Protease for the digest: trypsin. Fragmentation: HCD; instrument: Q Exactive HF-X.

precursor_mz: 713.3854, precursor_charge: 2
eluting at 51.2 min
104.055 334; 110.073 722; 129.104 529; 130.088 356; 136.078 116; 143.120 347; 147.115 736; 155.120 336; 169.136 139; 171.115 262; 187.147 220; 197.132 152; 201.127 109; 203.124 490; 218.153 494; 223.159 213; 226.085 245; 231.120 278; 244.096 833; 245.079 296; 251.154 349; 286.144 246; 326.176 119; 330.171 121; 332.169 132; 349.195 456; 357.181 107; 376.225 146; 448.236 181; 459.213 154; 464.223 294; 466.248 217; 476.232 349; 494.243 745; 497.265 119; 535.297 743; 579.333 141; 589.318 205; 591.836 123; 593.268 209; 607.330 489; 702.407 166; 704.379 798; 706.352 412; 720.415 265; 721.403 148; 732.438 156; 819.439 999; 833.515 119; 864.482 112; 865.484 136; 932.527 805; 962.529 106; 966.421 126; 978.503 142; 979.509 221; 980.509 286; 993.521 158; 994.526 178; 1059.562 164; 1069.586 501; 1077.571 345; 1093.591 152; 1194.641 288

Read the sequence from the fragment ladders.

In neutral form, the 2+ precursor at m/z 713.3854 has a mass of 1424.756 Da.

For the y series, read from the C-terminus and start from water plus a proton (19.018):
y1 147.115: +128.097 = K
y2 218.153: +71.038 = A
y3 349.195: +131.042 = M
y4 464.223: +115.028 = D
y5 593.268: +129.045 = E
y6 706.352: +113.084 = L/I
y7 819.439: +113.087 = L/I
y8 932.527: +113.088 = L/I
y9 1069.586: +137.059 = H
Beyond the last y ion, up to the whole peptide (MH+): 356.18 = residues not identified by this step

b ions, from the N-terminus, starting at a proton (1.007):
b2 244.096: +243.089 = a mass that would fit D + Q, or E + N, or G + W
b3 357.181: +113.085 = L/I
b4 494.243: +137.062 = H
b5 607.330: +113.087 = L/I
b6 720.415: +113.085 = L/I
b? 1077.571: +357.156 = residues not identified by this step
Final b -> MH+ less water: 330.18 = residues not identified by this step

Partial sequence: [243.089 Da]LHLLLEDMAK. Each L may be isoleucine.

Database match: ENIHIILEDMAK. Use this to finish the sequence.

The gap of 243.089 is EN, calculated 243.086.
Peptide mass: 1424.733 Da (calculated).

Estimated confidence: 99%
Annotation: 104.055 [imm(M)]; 110.073 [imm(H)]; 129.104 [y1-H2O]; 130.088 [y1-NH3]; 147.115 [y1]; 201.127 [y2-NH3]; 218.153 [y2]; 223.159 [internal IH-CO]; 226.085 [b2-H2O]; 244.096 [b2]; 245.079 [internal ED]; 251.154 [internal IH]; 332.169 [y3-NH3]; 349.195 [y3]; 357.181 [b3]; 464.223 [y4]; 466.248 [a4]; 476.232 [b4-H2O]; 494.243 [b4]; 535.297 [y9^2]; 579.333 [a5]; 589.318 [b5-H2O]; 591.836 [y10^2]; 593.268 [y5]; 607.330 [b5]; 702.407 [b6-H2O]; 704.379 [precursor-H2O^2]; 706.352 [y6]; 720.415 [b6]; 819.439 [y7]; 932.527 [y8]; 1059.562 [b9-H2O]; 1069.586 [y9]; 1077.571 [b9]